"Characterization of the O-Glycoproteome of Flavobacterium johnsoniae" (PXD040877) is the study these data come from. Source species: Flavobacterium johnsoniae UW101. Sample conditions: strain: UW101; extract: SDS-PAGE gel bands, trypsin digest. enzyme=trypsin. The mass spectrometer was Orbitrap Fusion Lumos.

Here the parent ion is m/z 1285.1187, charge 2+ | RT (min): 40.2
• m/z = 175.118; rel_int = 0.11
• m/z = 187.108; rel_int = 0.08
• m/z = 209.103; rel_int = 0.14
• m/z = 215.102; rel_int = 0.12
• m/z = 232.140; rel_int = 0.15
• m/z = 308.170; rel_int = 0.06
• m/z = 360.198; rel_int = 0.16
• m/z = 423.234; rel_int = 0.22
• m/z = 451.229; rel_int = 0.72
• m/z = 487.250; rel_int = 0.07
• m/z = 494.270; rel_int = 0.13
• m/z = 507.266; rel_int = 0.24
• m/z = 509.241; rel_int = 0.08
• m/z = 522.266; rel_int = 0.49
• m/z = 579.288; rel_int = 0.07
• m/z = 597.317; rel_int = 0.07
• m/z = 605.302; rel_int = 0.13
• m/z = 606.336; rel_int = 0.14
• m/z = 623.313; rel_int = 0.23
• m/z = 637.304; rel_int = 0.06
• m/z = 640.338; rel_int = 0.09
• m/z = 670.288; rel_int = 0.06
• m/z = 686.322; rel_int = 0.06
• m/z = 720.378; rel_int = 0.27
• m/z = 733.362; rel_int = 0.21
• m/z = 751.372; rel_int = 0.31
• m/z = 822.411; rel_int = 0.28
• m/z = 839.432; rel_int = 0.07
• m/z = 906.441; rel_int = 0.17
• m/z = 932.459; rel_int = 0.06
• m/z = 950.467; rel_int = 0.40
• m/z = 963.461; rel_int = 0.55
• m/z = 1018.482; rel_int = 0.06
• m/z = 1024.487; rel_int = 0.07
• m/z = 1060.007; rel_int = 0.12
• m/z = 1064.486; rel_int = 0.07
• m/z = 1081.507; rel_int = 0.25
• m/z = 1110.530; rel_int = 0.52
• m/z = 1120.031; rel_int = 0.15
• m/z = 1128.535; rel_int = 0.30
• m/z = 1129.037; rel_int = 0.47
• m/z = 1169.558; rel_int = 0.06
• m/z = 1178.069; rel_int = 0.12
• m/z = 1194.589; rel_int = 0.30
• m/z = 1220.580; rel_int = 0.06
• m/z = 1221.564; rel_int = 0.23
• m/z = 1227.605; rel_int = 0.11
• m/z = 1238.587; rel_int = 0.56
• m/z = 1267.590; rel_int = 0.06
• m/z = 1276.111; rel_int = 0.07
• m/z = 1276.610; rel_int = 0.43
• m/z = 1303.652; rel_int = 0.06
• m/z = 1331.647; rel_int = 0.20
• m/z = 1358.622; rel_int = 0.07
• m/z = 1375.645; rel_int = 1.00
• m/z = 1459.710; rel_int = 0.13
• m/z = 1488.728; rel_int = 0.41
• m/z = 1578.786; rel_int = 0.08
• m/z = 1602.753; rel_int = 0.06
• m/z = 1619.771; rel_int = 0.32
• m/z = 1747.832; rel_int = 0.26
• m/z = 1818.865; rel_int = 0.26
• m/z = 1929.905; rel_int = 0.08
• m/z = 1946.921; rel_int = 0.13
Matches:
1. DVVHATQAQMLHQFGGENVFQGR	99%
Precursor error: -2.5 ppm | Intensity explained: 94% | Bond coverage: 21 of 22 | Protein match: Aconitase (Fjoh_1951, A5FII7) | Taxon: Flavobacterium johnsoniae | Observed mass: 2568.223 Da | Stretches of unproven order: G16-E17
Marked peaks:
175.118: y1
187.108: a2
209.103: int HA
215.102: b2
232.140: y2
308.170: int VHA
360.198: y3
423.234: a4
451.229: b4
494.270: a5
507.266: y4
522.266: b5
605.302: b6-18
606.336: y5
623.313: b6
720.378: y6
733.362: b7-18
751.372: b7
822.411: b8
906.441: y8
932.459: b9-18
950.467: b9
963.461: y9
1024.487: y18^2
1060.007: y19^2
1064.486: b10-17
1081.507: b10
1110.530: y10
1120.031: y20-17^2
1128.535: y20^2
1129.037: y20^2+i
1169.558: b21^2
1178.069: y21^2
1194.589: b11
1220.580: y11-18
1221.564: y11-17
1227.605: y22^2
1238.587: y11
1276.111: prec-18^2
1276.610: prec-17^2
1303.652: a12
1331.647: b12
1358.622: y12-17
1375.645: y12
1459.710: b13
1488.728: y13
1602.753: y14-17
1619.771: y14
1747.832: y15
1818.865: y16
1929.905: y17-17
1946.921: y17